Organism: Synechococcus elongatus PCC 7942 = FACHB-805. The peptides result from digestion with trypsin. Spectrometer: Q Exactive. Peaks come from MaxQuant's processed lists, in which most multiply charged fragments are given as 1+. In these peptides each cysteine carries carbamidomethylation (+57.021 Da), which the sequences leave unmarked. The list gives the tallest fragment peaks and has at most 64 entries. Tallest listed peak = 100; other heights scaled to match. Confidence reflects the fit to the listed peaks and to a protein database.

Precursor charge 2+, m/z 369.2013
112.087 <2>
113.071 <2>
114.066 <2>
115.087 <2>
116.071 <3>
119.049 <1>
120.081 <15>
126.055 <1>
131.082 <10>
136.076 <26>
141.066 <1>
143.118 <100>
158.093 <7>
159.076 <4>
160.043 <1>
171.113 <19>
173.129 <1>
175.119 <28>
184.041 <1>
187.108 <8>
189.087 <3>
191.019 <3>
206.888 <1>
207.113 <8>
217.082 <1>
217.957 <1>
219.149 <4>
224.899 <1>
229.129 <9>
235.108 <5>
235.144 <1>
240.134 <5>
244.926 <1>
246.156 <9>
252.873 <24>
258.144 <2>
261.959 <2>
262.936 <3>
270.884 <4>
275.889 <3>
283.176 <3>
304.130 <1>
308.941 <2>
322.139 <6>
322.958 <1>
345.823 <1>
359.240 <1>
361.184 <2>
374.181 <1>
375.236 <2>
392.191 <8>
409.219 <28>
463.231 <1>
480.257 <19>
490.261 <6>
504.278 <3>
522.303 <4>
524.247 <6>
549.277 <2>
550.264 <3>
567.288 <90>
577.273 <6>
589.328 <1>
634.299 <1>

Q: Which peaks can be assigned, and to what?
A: y1 +R = 175.119; y2 +A = 246.156; y3 +Y = 409.219; y4 +A = 480.257; y5 +S = 567.288; b2 +GL = 171.113; b3 +S = 258.144; y1-NH3 = 158.093; y2-NH3 = 229.129; y3-NH3 = 392.191; y4-NH3 = 463.231; y5-H2O = 549.277; y5-NH3 = 550.264; b3-H2O = 240.134; a2 = 143.118; internal SA-CO = 131.082; internal SA-H2O = 141.066; internal SA = 159.076; internal AY-CO = 207.113; internal AY = 235.108; internal SAY-H2O = 304.130; internal SAY = 322.139; imm. R-NH3 = 112.087; imm. Y = 136.076

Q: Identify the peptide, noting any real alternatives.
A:
  GLSAYAR (confident)

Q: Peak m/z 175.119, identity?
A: For m/z 175.119, the assignment is y1: the last residue (R), charge 1+.

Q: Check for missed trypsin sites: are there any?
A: None present.